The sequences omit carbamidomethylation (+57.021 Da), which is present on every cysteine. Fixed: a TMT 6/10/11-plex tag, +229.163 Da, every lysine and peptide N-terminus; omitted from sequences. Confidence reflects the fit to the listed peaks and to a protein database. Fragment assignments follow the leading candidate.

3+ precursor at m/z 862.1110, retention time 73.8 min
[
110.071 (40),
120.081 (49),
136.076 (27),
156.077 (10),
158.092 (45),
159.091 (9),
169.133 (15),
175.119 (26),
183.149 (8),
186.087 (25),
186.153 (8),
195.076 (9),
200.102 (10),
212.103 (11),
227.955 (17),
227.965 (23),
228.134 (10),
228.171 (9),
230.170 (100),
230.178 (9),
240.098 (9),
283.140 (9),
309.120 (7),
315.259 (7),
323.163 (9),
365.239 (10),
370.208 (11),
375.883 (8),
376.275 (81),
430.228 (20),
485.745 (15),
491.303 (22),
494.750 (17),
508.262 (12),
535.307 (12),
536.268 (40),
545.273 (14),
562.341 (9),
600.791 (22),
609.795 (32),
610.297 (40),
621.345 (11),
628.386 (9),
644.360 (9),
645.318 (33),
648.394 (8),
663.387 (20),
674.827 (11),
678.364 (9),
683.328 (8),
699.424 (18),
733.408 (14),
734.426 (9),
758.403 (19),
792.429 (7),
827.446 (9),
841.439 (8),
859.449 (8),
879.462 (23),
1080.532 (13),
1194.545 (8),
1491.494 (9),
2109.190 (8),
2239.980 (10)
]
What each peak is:
m/z 110.07: imm(H)
m/z 120.08: imm(F)
m/z 136.08: imm(Y)
m/z 228.13: int(IN)
m/z 230.17: tag ion
m/z 323.16: b3++
m/z 365.24: a1
m/z 376.28: y1
m/z 430.23: b5++
m/z 485.75: b6-H2O++
m/z 491.30: y2
m/z 494.75: b6++
m/z 508.26: b2
m/z 536.27: b7-H2O++
m/z 545.27: b7++
m/z 562.34: y3
m/z 600.79: b8-H2O++
m/z 609.80: b8++
m/z 610.30: b8++ M+1
m/z 645.32: b3
m/z 663.39: y4
m/z 683.33: b9++
m/z 758.40: b4
m/z 792.43: y5
m/z 841.44: b5-H2O
m/z 859.45: b5
m/z 879.46: y6
First choice: YDHLTETEFINISETADK
Est. probability: 99%
Elemental formula: C109[13C]8H180N24[15N]2O39; Calculated mass: 2583.3110 Da; Backbone bonds with an ion: 14 of 17; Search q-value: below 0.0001; Protein's organism: Drosophila melanogaster; Precursor neutral mass: 2583.311 Da

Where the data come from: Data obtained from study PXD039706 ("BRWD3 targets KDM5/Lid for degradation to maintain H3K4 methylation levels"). The material is from Drosophila melanogaster. Experimental condition: material: embryos; time: 18-24 h after egg laying; extract: anti-HA immunoprecipitation; mixed conditions: BRWD3-HA IP and Oregon-R control IP, 3 replicates each. Digestion enzyme: trypsin. For these measurements the instrument was Orbitrap Fusion and fragmentation was done by HCD.